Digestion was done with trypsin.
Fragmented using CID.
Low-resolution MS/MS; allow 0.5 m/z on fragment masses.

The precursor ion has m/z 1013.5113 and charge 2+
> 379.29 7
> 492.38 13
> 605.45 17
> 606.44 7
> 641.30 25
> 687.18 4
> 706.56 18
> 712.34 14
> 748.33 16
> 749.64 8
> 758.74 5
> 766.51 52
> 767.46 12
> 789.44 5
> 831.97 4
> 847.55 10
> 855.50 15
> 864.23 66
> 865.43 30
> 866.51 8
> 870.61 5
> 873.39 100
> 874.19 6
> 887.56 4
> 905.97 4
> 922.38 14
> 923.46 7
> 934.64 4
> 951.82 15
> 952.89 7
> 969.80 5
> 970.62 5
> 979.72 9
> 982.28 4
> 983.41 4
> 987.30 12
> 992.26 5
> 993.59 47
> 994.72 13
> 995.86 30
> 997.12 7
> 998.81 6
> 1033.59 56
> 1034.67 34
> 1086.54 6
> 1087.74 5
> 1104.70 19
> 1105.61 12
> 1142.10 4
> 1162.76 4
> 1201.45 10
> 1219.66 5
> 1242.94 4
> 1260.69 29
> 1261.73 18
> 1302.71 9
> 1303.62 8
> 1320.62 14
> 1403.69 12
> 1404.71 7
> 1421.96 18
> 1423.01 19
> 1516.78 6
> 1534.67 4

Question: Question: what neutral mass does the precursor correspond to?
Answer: The expression (m/z − 1.00728) × 2 evaluates to 2025.008 Da.

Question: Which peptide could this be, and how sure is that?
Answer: [Gln->pyro-Glu]-QAVPLLTTDAPAVGTGM[Oxidation]EQK
Chance of being right: 99%

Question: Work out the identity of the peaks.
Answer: b4+ at 379.29, b5+ at 492.38, b6+ at 605.45, b6+ 13C at 606.44, b7+ at 706.56, y7-H2O+ at 748.33, y7+ at 766.51, y7+ 13C at 767.46, b8-H2O+ at 789.44, y8-H2O+ at 847.55, y17-H2O++ at 864.23, y17++ at 873.39, b9+ at 922.38, b9+ 13C at 923.46, b10+ at 993.59, b10+ 13C at 994.72, y10+ at 1033.59, y10+ 13C at 1034.67, y11-H2O+ at 1086.54, y11+ at 1104.70, y11+ 13C at 1105.61, y12+ at 1219.66, b13-H2O+ at 1242.94, b13+ at 1260.69, b13+ 13C at 1261.73, y13-H2O+ at 1302.71, y13+ at 1320.62, y14-H2O+ at 1403.69, y14+ at 1421.96, y14+ 13C at 1423.01, y15-H2O+ at 1516.78, y15+ at 1534.67

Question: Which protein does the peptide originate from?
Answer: DNA-directed RNA polymerase subunit beta (rpoB, A0A1M5ZRY5, Butyrivibrio fibrisolvens), residues 676 to 695.

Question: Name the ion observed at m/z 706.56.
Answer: The signal at m/z 706.56 is annotated b7+: the first 7 residues (QAVPLLT), charge 1+.

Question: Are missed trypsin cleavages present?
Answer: No missed sites.